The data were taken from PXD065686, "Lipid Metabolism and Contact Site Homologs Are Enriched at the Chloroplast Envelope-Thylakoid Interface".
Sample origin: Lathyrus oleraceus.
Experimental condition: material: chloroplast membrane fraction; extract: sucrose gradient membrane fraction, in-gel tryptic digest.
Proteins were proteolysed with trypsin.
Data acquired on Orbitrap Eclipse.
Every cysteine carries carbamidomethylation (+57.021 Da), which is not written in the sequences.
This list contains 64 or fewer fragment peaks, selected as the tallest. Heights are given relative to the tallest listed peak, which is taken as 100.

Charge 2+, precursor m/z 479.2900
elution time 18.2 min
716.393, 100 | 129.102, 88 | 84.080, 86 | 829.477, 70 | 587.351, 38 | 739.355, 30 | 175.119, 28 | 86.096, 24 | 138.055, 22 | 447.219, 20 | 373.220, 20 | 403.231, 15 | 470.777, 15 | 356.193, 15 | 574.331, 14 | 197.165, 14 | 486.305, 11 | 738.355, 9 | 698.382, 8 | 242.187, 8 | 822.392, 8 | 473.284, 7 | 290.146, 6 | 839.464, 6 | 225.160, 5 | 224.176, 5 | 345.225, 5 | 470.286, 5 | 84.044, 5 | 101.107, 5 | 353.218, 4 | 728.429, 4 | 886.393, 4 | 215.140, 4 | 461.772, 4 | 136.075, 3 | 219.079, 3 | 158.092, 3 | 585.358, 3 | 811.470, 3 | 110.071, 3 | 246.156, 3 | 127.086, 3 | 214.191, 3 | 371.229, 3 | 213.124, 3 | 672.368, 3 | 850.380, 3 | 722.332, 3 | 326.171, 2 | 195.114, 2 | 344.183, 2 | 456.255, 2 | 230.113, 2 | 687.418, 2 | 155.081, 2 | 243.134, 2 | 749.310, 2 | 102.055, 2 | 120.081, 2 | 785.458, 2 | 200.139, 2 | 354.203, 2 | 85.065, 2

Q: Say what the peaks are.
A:
- E-H2O immonium, 84.044
- K-NH3 immonium, 84.080
- L/I immonium, 86.096
- a1, 101.107
- E immonium, 102.055
- y1-NH3, 158.092
- y1, 175.119
- a2, 214.191
- int(TL), 215.140
- b2-H2O, 224.176
- b2-NH3, 225.160
- b2, 242.187
- int(LE), 243.134
- int(LET-H2O), 326.171
- int(LET), 344.183
- b3-H2O, 353.218
- b3-NH3, 354.203
- y3-NH3, 356.193
- b3, 371.229
- y3, 373.220
- precursor-H2O 2+, 470.286
- precursor-NH3 2+, 470.777
- y4, 486.305
- b5, 585.358
- y5, 587.351
- y6-H2O, 698.382
- y6, 716.393
- y7-H2O, 811.470
- y7, 829.477

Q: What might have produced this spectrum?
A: KLETLPTR
Reliability: firm, 99%
Close rivals: none close

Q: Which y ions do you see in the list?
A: y1, y3, y4, y5, y6 and y7.

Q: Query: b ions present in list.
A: b2, b3 and b5.

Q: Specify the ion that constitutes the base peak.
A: At m/z 716.393: y6, corresponding to the last 6 residues (ETLPTR), charge 1+.